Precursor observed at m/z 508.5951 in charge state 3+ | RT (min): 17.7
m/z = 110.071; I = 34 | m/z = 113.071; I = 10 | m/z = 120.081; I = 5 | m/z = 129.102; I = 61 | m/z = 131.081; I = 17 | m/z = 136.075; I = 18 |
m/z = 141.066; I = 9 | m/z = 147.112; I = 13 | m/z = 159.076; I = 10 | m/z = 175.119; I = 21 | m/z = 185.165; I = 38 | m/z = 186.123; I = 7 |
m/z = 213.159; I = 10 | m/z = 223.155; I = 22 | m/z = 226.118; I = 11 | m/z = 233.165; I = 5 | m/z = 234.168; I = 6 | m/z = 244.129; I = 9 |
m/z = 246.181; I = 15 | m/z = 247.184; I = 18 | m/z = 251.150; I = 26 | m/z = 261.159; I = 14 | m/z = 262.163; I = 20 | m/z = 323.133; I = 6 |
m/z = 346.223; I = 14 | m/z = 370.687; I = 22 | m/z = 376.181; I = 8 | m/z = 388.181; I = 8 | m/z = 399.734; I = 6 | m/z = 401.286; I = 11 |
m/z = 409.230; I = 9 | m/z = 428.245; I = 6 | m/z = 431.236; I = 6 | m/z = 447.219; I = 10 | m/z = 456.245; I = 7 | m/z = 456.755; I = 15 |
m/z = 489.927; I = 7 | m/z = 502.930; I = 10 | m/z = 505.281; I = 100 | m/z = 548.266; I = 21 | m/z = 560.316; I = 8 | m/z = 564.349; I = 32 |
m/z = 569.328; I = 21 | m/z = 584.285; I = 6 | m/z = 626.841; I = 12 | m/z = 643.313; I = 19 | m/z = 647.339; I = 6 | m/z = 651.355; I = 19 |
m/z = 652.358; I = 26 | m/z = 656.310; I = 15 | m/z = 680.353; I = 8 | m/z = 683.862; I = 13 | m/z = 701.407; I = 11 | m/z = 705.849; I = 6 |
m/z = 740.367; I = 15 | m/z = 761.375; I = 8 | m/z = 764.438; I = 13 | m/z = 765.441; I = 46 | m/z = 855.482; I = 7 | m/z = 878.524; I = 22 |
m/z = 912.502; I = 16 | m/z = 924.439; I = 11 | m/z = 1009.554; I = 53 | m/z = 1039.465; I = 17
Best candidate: IVSGKDYNVTANS(fo)K (probable, 90%)
Elemental formula: C65H106N18O24; Calculated mass: 1522.7627 Da; Precursor error: +0.5 ppm; Matched intensity: 24%; From protein: L-lactate dehydrogenase A chain (LDHA, P00338); Position in protein: 77-90; Protein's organism: Homo sapiens; Precursor neutral mass: 1522.763 Da; Order taken from the database: S3-G4, N12-S13
Assignments: y1-H2O (129.102), immonium Y (136.075), y1 (147.112), a2 (185.165), b2 (213.159), y2-H2O (244.129), y3 (376.181), y4 (447.219), y5 (548.266), y10 2+ (584.285), y6 (647.339), y12 2+ (656.310), y13 2+ (705.849), y7 (761.375), y8 (924.439), y9 (1039.465)

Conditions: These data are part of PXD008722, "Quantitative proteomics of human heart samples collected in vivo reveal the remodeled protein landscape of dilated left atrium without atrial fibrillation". Sample organism: Homo sapiens. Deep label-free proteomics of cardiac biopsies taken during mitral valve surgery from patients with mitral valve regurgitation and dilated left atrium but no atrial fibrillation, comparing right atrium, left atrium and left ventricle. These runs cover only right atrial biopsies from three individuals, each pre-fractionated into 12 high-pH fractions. The sample: material: right atrium biopsy; clinical group: mitral valve regurgitation; fraction: 12. The proteins were cleaved with trypsin. Fragmentation: HCD; instrument: Q Exactive.